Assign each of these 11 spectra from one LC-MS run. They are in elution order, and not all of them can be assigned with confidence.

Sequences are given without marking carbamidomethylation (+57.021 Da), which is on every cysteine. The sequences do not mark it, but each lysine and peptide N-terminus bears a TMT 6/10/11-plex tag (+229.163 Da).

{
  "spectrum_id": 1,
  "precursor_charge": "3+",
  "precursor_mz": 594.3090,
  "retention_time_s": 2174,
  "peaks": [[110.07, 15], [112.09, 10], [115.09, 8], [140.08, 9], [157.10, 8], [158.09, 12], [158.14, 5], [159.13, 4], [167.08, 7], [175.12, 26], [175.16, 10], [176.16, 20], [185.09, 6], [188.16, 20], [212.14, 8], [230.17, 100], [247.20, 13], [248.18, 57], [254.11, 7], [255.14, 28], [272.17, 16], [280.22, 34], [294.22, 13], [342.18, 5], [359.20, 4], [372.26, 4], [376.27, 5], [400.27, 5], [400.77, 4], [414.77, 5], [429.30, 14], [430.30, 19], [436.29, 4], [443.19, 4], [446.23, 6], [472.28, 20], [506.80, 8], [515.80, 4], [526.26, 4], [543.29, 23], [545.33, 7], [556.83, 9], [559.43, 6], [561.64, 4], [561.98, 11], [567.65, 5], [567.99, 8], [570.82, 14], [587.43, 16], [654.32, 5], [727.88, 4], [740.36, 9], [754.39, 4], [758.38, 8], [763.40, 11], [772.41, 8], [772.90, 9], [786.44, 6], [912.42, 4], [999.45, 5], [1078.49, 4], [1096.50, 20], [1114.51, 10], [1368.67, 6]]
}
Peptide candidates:
1. KPSGDS(ph)QPSSPR - probable, 90%
Modified residues: phosphorylation on S6
Formula: C66[13C]8H124N19[15N]2O27P
Matched intensity: 47%
Source protein: Rho GTPase-activating protein 39 (ARHGAP39, Q9C0H5)
Position in protein: 294-305
Taxon: Homo sapiens
Annotation: imm R-NH3 112.09; y1-NH3 158.09; y1 175.12; cleaved tag 230.17; y2-NH3 255.14; y2 272.17; b1^2 294.22; y3-NH3 342.18; y3 359.20; b4^2 414.77; y4 446.23; b5^2 472.28; b6-H3PO4^2 506.80; y5-NH3 526.26; y5 543.29; a1 559.43; prec-H3PO4^3 561.64; b7-H3PO4^2 570.82; b1 587.43; y6-NH3 654.32; y7-H3PO4 740.36; y9-H3PO4 912.42; y10-H3PO4 999.45; y11-H3PO4 1096.50

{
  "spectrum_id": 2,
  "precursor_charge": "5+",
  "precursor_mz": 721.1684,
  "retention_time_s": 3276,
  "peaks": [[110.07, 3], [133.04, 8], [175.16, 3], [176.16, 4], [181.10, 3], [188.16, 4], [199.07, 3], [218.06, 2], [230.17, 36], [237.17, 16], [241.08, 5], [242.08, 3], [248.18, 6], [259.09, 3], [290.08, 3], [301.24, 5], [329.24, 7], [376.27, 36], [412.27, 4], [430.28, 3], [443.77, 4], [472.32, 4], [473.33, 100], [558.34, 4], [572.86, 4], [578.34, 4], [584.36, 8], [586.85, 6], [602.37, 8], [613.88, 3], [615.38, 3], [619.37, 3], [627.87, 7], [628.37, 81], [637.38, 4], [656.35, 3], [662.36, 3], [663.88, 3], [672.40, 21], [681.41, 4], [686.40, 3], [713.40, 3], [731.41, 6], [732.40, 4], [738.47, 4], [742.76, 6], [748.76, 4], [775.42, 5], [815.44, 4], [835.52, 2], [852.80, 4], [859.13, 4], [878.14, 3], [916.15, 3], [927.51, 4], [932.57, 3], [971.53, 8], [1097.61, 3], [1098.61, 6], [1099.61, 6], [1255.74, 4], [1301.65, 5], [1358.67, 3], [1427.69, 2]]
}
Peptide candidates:
1. VTQQEKTPPPRPS(ph)PLEAGSDGCEEPK - possible, 45%
2. VTQQEKT(ph)PPPRPSPLEAGSDGCEEPK - possible, 40%
3. VTQQEKTPPPRPSPLEAGS(ph)DGCEEPK - unlikely, 10%
Positional isomers that this scan does not fully resolve.
Source protein: Spindlin interactor and repressor of chromatin-binding protein (SPINDOC, Q9BUA3)
Position in protein: 43-68
Taxon: Homo sapiens
Annotation, taking the likeliest candidate: imm C(cam) 133.04; GC internal 218.06; cleaved tag 230.17; y2^2 237.17; EE-H2O internal 241.08; EE internal 259.09; CE internal 290.08; a1 301.24; b1 329.24; y1 376.27; b2-H2O 412.27; b2 430.28; y2 473.33; b3 558.34; b6-NH3^2 578.34; y3-H2O 584.36; b6^2 586.85; y3 602.37; b7-H2O^2 628.37; b7^2 637.38; b13^3 662.36; b4 686.40; y4-H2O 713.40; y4 731.41; b15^3 732.40; b16^3 775.42; b5 815.44; b7-H2O 1255.74; b22-NH3^2 1427.69

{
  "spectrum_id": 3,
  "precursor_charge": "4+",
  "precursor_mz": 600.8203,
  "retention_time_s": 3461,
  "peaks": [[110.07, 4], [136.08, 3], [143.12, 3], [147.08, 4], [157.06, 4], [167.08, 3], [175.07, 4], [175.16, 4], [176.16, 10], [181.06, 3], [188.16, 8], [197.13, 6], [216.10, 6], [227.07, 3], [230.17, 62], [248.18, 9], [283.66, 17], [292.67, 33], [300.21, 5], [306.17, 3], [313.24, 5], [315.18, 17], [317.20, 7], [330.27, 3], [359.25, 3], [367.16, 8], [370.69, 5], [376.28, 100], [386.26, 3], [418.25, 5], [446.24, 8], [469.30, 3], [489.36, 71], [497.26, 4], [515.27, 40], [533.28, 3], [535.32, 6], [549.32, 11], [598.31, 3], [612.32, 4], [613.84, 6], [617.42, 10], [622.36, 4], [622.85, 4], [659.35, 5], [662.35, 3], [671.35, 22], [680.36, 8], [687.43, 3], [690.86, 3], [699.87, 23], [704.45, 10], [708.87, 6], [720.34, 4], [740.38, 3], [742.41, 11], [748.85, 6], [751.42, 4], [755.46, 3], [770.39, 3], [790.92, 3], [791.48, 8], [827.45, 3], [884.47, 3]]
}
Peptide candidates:
1. SES(ph)PQKEDGLSSQLK - confident, 99%
Modified residues: phosphorylation on S3
Formula: C91[13C]12H174N22[15N]3O37P
Matched intensity: 66%
Source protein: Msx2-interacting protein (SPEN, Q96T58)
Position in protein: 2124-2138
Taxon: Homo sapiens
Annotation: SS-CO internal 147.08; SS-H2O internal 157.06; SS internal 175.07; SQ internal 216.10; cleaved tag 230.17; b1 317.20; y1-NH3 359.25; y1 376.28; a2 418.25; b2 446.24; y2 489.36; b3-H3PO4 515.27; b6-H3PO4^2 549.32; b6^2 598.31; b4-H3PO4 612.32; b7-H3PO4^2 613.84; y3 617.42; KEDG internal 659.35; b8-H3PO4^2 671.35; y4-NH3 687.43; b9-H3PO4^2 699.87; y4 704.45; b8^2 720.34; b5-H3PO4 740.38; b9^2 748.85; y5 791.48; PQKED internal 827.45; PQKEDG internal 884.47

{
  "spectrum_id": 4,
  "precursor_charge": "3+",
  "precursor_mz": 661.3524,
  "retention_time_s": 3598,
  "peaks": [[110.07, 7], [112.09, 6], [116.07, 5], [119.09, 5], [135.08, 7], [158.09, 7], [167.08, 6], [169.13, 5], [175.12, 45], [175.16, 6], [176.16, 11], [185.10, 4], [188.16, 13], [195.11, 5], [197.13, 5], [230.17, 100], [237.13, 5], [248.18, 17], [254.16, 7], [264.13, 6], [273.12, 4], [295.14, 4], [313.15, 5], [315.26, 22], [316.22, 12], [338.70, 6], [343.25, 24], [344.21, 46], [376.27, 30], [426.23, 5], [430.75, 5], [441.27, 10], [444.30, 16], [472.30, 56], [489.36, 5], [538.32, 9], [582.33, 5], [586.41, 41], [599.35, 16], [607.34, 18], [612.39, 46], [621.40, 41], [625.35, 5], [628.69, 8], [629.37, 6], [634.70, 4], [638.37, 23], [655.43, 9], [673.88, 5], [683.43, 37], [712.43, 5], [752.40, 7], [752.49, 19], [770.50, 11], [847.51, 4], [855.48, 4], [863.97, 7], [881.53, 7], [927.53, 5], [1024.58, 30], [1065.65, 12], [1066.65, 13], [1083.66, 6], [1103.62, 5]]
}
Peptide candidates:
1. NPPS(ph)PRPSQLPVLDR - confident, 99%
Modified residues: phosphorylation on S4
Formula: C81[13C]4H142N24[15N]O27P
Matched intensity: 38%
Source protein: Helicase SRCAP (SRCAP, Q6ZRS2)
Position in protein: 3013-3027
Taxon: Homo sapiens
Annotation: imm R-NH3 112.09; y1-NH3 158.09; y1 175.12; cleaved tag 230.17; y2-NH3 273.12; PSQ-H2O internal 295.14; PSQ internal 313.15; a1 316.22; b1 344.21; PSQL internal 426.23; b6-H3PO4^2 430.75; b2 441.27; b3 538.32; y5-NH3 582.33; y5 599.35; b4-H3PO4 607.34; prec-H3PO4^3 628.69; y12-H3PO4^2 673.88; y6 712.43; b14-H3PO4^2 855.48; y8 927.53; y9 1024.58

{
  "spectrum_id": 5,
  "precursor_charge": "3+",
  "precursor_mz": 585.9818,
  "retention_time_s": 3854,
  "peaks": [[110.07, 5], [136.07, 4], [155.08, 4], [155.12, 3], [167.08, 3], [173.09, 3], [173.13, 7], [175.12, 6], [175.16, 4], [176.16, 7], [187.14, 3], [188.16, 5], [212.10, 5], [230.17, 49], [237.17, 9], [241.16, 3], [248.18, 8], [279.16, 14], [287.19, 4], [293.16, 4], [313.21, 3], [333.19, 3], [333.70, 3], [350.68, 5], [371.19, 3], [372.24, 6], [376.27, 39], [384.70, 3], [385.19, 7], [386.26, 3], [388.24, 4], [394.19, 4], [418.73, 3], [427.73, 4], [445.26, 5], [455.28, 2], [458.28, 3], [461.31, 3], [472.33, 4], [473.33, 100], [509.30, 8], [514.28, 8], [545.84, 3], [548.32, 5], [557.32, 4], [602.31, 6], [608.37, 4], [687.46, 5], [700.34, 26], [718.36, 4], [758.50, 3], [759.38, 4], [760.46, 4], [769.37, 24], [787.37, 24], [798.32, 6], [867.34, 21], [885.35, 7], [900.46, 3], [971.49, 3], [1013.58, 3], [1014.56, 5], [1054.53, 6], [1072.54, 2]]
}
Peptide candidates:
1. GTGS(ph)ADSIATLPK - confident, 99%
Modified residues: phosphorylation on S4
Formula: C67[13C]8H129N16[15N]2O27P
Matched intensity: 60%
Source protein: DNA excision repair protein ERCC-6-like (ERCC6L, Q2NKX8)
Position in protein: 804-816
Taxon: Homo sapiens
Annotation: AT-H2O internal 155.08; AT internal 173.09; cleaved tag 230.17; y2^2 237.17; b1 287.19; y1 376.27; b2 388.24; b3 445.26; y2 473.33; b4-H3PO4 514.28; y4 687.46; b6-H3PO4 700.34; y5 758.50; b7-H3PO4 787.37; b6 798.32; b7-H2O 867.34; b7 885.35; b8-H3PO4 900.46; b9-H3PO4 971.49; b10-H3PO4 1072.54

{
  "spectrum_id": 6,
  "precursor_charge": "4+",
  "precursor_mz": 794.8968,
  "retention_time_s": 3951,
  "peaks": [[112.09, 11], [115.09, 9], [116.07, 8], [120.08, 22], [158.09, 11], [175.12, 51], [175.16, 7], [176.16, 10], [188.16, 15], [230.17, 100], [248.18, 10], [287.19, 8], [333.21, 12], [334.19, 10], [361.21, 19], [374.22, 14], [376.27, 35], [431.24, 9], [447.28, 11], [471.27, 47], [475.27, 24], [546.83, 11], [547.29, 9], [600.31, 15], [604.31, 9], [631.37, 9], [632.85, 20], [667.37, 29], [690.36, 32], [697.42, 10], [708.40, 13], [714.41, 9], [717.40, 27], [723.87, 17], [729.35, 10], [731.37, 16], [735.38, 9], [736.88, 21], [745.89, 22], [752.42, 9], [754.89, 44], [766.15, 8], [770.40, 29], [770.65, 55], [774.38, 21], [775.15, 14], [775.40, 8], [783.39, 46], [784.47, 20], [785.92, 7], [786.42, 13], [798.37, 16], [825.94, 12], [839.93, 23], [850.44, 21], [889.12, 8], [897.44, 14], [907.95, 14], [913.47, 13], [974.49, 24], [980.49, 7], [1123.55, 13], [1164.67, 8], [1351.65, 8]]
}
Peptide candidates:
1. GSTPYKGDDEGIFISRVS(ph)EEGPAAR - confident, 98%
Modified residues: phosphorylation on S18
Formula: C129[13C]8H217N34[15N]2O48P
Matched intensity: 58%
Source protein: Protein scribble homolog (SCRIB, Q14160)
Position in protein: 747-771
Taxon: Homo sapiens
Annotation: imm R-NH3 112.09; imm F 120.08; y1-NH3 158.09; y1 175.12; cleaved tag 230.17; b1 287.19; b2 374.22; a3 447.28; y5 471.27; b3 475.27; b6^2 546.83; y6 600.31; b8^2 632.85; b9^2 690.36; y7 729.35; b5 735.38; b10^2 754.89; prec-H3PO4^4 770.40; prec-H3PO4^4 M+1 770.65; b11^2 783.39; y15-H3PO4^2 785.92; y15-H3PO4^2 M+1 786.42; y8-H3PO4 798.37; b12^2 839.93; y16-H3PO4^2 850.44; y9-H3PO4 897.44; y17-H3PO4^2 907.95; b13^2 913.47

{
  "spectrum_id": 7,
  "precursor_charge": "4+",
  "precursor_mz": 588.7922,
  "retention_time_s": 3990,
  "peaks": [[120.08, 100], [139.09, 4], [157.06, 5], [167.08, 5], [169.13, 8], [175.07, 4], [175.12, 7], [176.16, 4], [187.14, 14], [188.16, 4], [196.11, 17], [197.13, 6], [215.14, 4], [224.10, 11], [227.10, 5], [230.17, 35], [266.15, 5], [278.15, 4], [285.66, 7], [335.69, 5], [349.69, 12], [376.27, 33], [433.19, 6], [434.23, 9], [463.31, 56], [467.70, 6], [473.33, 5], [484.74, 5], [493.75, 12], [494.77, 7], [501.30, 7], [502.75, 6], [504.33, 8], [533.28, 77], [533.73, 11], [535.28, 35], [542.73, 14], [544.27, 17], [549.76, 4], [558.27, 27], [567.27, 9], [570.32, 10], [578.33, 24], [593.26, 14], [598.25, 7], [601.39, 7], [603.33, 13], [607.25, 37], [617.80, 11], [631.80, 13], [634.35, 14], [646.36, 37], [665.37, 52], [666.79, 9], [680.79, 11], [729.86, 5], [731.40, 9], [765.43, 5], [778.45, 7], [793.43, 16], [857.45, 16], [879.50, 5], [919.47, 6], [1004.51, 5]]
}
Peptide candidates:
1. RDS(ph)QSSNEFLTISDSK - probable, 95%
Modified residues: phosphorylation on S3
Formula: C90[13C]8H161N24[15N]2O38P
Matched intensity: 53%
Source protein: BMP-2-inducible protein kinase (BMP2K, Q9NSY1)
Position in protein: 1027-1042
Taxon: Homo sapiens
Annotation: imm F 120.08; SS-H2O internal 157.06; SS internal 175.07; LT-CO internal 187.14; LT-H2O internal 197.13; LT internal 215.14; cleaved tag 230.17; b3-H3PO4^2 285.66; b4-H3PO4^2 349.69; y1 376.27; b5-H2O^2 433.19; y2 463.31; b7-H3PO4^2 493.75; b2 501.30; b7-H2O^2 533.73; b7^2 542.73; b8-H3PO4^2 558.27; y3 578.33; b8-H2O^2 598.25; b8^2 607.25; b9-H3PO4^2 631.80; y4 665.37; b9^2 680.79; y5 778.45; y6 879.50

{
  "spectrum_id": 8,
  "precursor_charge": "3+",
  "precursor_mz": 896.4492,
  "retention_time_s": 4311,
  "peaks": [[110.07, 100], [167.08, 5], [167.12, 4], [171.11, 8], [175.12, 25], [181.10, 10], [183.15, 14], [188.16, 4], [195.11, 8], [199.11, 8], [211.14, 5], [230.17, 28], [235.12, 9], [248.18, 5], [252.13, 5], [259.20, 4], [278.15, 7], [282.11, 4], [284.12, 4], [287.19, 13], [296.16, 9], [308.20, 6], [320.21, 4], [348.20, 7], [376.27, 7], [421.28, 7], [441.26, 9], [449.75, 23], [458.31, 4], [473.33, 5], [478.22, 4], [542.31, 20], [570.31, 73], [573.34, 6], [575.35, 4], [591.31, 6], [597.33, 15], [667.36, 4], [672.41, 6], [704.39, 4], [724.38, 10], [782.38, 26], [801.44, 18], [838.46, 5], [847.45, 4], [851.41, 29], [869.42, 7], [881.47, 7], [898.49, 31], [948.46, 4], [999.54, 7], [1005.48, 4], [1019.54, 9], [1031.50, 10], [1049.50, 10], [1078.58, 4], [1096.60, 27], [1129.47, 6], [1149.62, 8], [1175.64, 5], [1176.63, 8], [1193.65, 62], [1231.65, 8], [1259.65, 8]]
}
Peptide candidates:
1. GPGEPDSPT(ph)PLHPPTPPILSTDR - likely, 65%
2. GPGEPDS(ph)PTPLHPPTPPILSTDR - unlikely, 35%
Positional isomers that this scan does not fully resolve.
Source protein: Histone-lysine N-methyltransferase 2A (KMT2A, Q03164)
Position in protein: 1831-1853
Taxon: Homo sapiens
Annotation, taking the likeliest candidate: imm H 110.07; PP-CO internal 167.12; PT-CO internal 171.11; y1 175.12; PT-H2O internal 181.10; PL-CO internal 183.15; PP internal 195.11; PT internal 199.11; PL internal 211.14; cleaved tag 230.17; HP internal 235.12; a1 259.20; PGE internal 284.12; b1 287.19; y5^2 296.16; PPI internal 308.20; PLH internal 348.20; PPIL internal 421.28; b3 441.26; y8^2 449.75; y4 478.22; a4 542.31; b4 570.31; y5 591.31; y11^2 597.33; b5 667.36; y6 704.39; b6 782.38; y7 801.44; b7-H2O 851.41; b7 869.42; y8-NH3 881.47; y8 898.49; b8-H2O 948.46; y9 999.54; b9-H3PO4 1049.50; y10-H2O 1078.58; y10 1096.60; b9-H2O 1129.47; y11-H2O 1175.64; y11-NH3 1176.63; y11 1193.65; b11-H3PO4 1259.65

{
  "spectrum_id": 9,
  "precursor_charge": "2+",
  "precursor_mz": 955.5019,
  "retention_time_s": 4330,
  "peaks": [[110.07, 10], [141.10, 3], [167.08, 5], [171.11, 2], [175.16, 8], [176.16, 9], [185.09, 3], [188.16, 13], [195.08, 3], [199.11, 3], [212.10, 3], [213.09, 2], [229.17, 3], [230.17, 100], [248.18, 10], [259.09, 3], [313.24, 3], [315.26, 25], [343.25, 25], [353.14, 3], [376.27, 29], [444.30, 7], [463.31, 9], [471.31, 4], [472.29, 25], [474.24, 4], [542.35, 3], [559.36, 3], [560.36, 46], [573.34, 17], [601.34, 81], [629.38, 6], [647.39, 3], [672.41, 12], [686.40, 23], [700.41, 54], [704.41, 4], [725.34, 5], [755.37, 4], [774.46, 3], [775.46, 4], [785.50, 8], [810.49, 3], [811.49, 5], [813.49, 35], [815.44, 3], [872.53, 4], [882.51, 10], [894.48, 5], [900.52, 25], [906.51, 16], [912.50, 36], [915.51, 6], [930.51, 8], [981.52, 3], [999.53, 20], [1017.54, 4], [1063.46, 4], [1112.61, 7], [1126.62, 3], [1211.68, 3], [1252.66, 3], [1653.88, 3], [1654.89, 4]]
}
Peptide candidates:
1. IEEVLSPEGS(ph)PSK - confident, 98%
Modified residues: phosphorylation on S10
Formula: C75[13C]8H139N16[15N]2O30P
Matched intensity: 81%
Source protein: Gamma-adducin (ADD3, Q9UEY8)
Position in protein: 668-680
Taxon: Homo sapiens
Annotation: SP-H2O internal 167.08; SP internal 185.09; cleaved tag 230.17; EE internal 259.09; a1 315.26; b1 343.25; y1 376.27; a2 444.30; y2 463.31; b2 472.29; y3-H2O 542.35; y3 560.36; a3 573.34; b3 601.34; y4-H3PO4 629.38; a4 672.41; y5-H3PO4 686.40; b4 700.41; a5 785.50; b5 813.49; y6-H3PO4 815.44; a6 872.53; b6-H2O 882.51; b6 900.52; prec-H3PO4^2 906.51; y7-H3PO4 912.50; y8-H3PO4 999.53; y9-H3PO4 1112.61; b8 1126.62; y10-H3PO4 1211.68; b10-H3PO4 1252.66

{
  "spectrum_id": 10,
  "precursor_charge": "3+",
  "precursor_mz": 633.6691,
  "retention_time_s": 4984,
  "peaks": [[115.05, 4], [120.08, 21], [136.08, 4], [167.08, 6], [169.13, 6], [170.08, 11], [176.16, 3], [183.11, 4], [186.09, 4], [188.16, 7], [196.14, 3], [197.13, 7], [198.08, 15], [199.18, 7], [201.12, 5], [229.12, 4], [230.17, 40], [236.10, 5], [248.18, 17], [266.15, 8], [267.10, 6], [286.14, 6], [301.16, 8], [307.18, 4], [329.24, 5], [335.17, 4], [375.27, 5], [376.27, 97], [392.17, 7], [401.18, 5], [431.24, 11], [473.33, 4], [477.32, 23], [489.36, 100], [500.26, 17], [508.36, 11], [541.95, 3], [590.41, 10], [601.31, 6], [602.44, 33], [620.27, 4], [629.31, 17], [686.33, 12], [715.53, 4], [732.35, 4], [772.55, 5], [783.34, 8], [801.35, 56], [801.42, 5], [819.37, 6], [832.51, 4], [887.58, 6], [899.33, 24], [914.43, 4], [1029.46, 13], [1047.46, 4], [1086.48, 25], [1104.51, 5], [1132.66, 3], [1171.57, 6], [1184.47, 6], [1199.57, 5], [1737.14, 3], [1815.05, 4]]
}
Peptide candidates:
1. SNS(ph)EGDLDGLILK - confident, 98%
Modified residues: phosphorylation on S3
Formula: C73[13C]8H138N17[15N]2O30P
Matched intensity: 63%
Source protein: Zinc finger protein 84 (ZNF84, P51523)
Position in protein: 126-138
Taxon: Homo sapiens
Annotation: DL-CO internal 201.12; DL internal 229.12; cleaved tag 230.17; GDL internal 286.14; y1 376.27; b2 431.24; y2 489.36; b3-H3PO4 500.26; y3 602.44; b4-H3PO4 629.31; b5-H3PO4 686.33; y4 715.53; y5 772.55; b6-H3PO4 801.35; y6 887.58; b6 899.33; b7-H3PO4 914.43; b8-H3PO4 1029.46; b9-H3PO4 1086.48; b9 1184.47; b10-H3PO4 1199.57

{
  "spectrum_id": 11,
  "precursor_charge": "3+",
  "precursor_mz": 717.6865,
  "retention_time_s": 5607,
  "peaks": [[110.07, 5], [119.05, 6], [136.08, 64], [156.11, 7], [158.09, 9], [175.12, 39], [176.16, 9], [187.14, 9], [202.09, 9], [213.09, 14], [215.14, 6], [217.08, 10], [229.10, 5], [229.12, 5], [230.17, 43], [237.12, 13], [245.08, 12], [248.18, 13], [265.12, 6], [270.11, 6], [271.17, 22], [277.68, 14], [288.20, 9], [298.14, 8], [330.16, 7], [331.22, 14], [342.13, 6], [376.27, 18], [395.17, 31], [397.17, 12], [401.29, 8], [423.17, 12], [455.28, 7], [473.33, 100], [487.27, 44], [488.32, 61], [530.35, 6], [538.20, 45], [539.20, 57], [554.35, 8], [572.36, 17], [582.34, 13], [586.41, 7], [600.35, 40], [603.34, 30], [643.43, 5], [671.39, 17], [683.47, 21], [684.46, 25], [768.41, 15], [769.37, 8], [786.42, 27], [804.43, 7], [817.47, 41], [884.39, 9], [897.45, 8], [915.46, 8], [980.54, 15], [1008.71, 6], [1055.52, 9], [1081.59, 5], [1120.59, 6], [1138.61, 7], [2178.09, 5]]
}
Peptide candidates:
1. TSS(ph)IADEGTYTLDSILR - possible, 60%
2. TS(ph)SIADEGTYTLDSILR - unlikely, 35%
Positional isomers that this scan does not fully resolve.
Source protein: Unconventional myosin-Va (MYO5A, Q9Y4I1)
Position in protein: 1650-1666
Taxon: Homo sapiens
Annotation, taking the likeliest candidate: imm Y 136.08; y1-NH3 158.09; y1 175.12; TL-CO internal 187.14; TL internal 215.14; DE-CO internal 217.08; LD internal 229.12; cleaved tag 230.17; TY-CO internal 237.12; DE internal 245.08; TY internal 265.12; y2-NH3 271.17; y2 288.20; TLD internal 330.16; b1 331.22; y3 401.29; b3-H3PO4 487.27; y4 488.32; b4-H3PO4 600.35; y5 603.34; b5-H3PO4 671.39; b5 769.37; b6-H3PO4 786.42; y7 817.47; b6 884.39; b7-H3PO4 915.46; y8 980.54; y9 1081.59; y10-H2O 1120.59; y10 1138.61

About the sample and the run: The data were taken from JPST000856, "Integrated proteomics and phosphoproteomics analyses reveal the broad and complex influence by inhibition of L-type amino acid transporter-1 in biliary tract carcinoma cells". Sample organism: Homo sapiens. Recorded for this sample: strain: KKU-213; material: biliary tract cancer cells; extract: IMAC phosphopeptide enrichment. enzyme=trypsin. Tandem mass spectra were obtained on Q Exactive.